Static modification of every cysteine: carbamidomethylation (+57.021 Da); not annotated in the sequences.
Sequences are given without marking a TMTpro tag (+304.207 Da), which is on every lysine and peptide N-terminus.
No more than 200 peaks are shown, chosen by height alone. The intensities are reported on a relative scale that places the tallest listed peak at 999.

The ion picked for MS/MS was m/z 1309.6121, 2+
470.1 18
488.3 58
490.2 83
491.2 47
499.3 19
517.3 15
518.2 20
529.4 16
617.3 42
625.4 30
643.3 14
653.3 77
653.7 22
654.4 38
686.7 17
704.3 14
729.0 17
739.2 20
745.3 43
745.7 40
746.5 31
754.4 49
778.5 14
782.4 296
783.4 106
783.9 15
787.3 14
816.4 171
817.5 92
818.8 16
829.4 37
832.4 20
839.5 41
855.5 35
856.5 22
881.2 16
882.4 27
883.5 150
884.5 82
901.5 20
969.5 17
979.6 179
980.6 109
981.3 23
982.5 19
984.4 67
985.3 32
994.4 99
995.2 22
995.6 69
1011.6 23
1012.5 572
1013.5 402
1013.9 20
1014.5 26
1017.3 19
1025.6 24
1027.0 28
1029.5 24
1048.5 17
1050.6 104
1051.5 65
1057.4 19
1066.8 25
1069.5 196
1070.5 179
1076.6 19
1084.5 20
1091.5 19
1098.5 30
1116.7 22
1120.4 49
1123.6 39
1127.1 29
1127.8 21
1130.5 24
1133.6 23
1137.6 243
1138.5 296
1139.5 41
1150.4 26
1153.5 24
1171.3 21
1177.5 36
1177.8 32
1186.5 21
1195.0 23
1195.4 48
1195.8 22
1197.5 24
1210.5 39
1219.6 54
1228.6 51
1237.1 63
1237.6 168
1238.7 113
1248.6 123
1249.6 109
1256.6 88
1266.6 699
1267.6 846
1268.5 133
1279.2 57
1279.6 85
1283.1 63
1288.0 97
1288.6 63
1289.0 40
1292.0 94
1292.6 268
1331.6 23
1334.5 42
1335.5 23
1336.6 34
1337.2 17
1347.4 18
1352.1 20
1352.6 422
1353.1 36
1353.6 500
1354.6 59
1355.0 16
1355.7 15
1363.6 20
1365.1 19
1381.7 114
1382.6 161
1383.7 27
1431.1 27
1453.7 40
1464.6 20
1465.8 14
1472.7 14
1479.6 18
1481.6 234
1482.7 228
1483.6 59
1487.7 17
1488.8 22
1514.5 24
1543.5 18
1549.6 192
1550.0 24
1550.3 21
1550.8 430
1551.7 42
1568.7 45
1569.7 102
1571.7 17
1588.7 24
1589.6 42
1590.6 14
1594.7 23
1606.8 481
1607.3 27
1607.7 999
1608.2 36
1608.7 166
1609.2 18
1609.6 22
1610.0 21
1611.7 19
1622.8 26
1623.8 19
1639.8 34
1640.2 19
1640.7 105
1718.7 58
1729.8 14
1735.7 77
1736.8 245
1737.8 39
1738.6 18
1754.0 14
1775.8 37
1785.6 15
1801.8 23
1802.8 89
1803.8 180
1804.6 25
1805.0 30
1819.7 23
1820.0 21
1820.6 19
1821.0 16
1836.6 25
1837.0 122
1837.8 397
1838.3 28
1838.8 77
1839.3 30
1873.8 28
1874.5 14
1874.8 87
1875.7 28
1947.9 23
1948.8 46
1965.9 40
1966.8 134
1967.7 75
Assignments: 488.3 y4, 617.3 y5 +E, 745.3 y6 +Q, 816.4 y7 +A, 979.6 y8 +Y, 1050.6 y9 +A, 1137.6 y10 +S, 1266.6 y11 +E, 1381.7 y12 +D, 1549.6 y14 +PA, 1606.8 y15 +G, 1735.7 y16 +E, 1837.0 y17 +T, 1965.9 y18 +E, 490.2 b2 +GQ, 653.3 b3 +Y, 782.4 b4 +E, 883.5 b5 +T, 1012.5 b6 +E, 1069.5 b7 +G, 1237.6 b9 +PA, 1352.6 b10 +D, 1481.6 b11 +E, 1568.7 b12 +S, 1639.8 b13 +A, 1802.8 b14 +Y, 1873.8 b15 +A, 1248.6 y11-18, 1588.7 y15-18, 1718.7 y16-17, 1947.9 y18-18, 1948.8 y18-17, 994.4 b6-18, 1219.6 b9-18, 1464.6 b11-17, 1550.8 b12-18, 1622.8 b13-17, 625.4 a3, 754.4 a4, 855.5 a5, 1138.5 a8, 1453.7 a11, 783.4 b4 isotope, 817.5 y7 isotope, 884.5 b5 isotope, 980.6 y8 isotope, 1013.5 b6 isotope, 1238.7 b9 isotope, 1465.8 b11-17 isotope, 1482.7 b11 isotope, 1623.8 b13-17 isotope
Best candidate: GQYETEGPADESAYAQEELAR - 99%
PTMs: only the fixed ones
Elemental formula: C105[13C]7H169N27[15N]2O43
Monoisotopic mass: 2617.2105 Da
Precursor error: -0.3 ppm
Intensity explained: 47%
Source protein: N-formylglutamate deformylase (KY5_5272c, A0A291QEQ9)
Location: 76-96
Order taken from the database: G1-Q2, P8-A9, E18-R21

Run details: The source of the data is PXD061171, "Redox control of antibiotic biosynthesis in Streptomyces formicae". Source organism: Streptomyces formicae. Sample conditions: material: whole-cell biomass; medium: SFM agar; time: 5 days growth. Enzymatic digestion was performed using trypsin. Instrument = Orbitrap Eclipse; fragmentation = CID. Expect fragment mass errors of up to 0.5 m/z.